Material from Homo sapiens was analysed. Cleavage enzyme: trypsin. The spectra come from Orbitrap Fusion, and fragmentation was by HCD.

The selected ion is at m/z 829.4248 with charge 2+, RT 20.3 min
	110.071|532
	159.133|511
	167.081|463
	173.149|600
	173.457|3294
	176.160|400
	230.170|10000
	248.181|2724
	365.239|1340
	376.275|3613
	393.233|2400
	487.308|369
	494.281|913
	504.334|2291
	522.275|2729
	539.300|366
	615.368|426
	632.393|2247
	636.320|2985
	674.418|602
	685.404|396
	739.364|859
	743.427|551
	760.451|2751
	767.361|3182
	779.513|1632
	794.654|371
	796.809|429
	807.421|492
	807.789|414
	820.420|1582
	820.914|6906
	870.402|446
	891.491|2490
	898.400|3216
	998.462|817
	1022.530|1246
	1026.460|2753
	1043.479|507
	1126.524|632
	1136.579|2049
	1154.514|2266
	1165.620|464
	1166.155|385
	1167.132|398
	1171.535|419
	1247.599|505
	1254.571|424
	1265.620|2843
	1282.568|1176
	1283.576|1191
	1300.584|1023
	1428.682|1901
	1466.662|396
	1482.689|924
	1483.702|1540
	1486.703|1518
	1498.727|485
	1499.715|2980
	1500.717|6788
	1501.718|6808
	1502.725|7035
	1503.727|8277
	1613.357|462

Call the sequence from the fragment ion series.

A precursor at m/z 829.4248 with charge 2+ means a neutral mass of 1656.835 Da.

y series | from C-terminus | start H2O + H+ (19.018):
y1 376.275: +357.257 = K(+229.16)
y2 504.334: +128.059 = Q
y3 632.393: +128.059 = Q
y4 760.451: +128.058 = Q
y5 891.491: +131.040 = M
y6 1022.530: +131.039 = M
y7 1136.579: +114.049 = N
y8 1265.620: +129.041 = E
From the final y ion to the whole peptide (MH+): 392.22 = Y with the terminal +229.16

b series, read from the N-terminus, starting from a proton (1.007):
b1 393.233: +392.226 = Y with the terminal +229.16
b2 522.275: +129.042 = E
b3 636.320: +114.045 = N
b4 767.361: +131.041 = M
b5 898.400: +131.039 = M
b6 1026.460: +128.060 = Q
b7 1154.514: +128.054 = Q
b8 1282.568: +128.054 = Q
MH+ minus water minus the last b ion: 357.26 = K(+229.16)

The peptide matched here is (tmt)-YENMMQQQK(tmt); its mass is calculated as 1656.837 Da.

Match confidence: 99%
Annotated peaks:
cleaved tag: 230.170
prec-17^2: 820.914
y(1): 376.275
b(5): 898.400
b(4): 767.361
b(3): 636.320
y(8): 1265.620
b(6): 1026.460
y(4): 760.451
b(2): 522.275
y(5): 891.491
b(1): 393.233
y(2): 504.334
b(7): 1154.514
y(3): 632.393
y(7): 1136.579
prec-18^2: 820.420
a(1): 365.239
y(6): 1022.530
b(8)+i: 1283.576
b(8): 1282.568
a(2): 494.281
a(4): 739.364
a(6): 998.462
a(7): 1126.524
y(4)-17: 743.427
y(8)-18: 1247.599
a(5): 870.402
y(3)-17: 615.368
y(2)-17: 487.308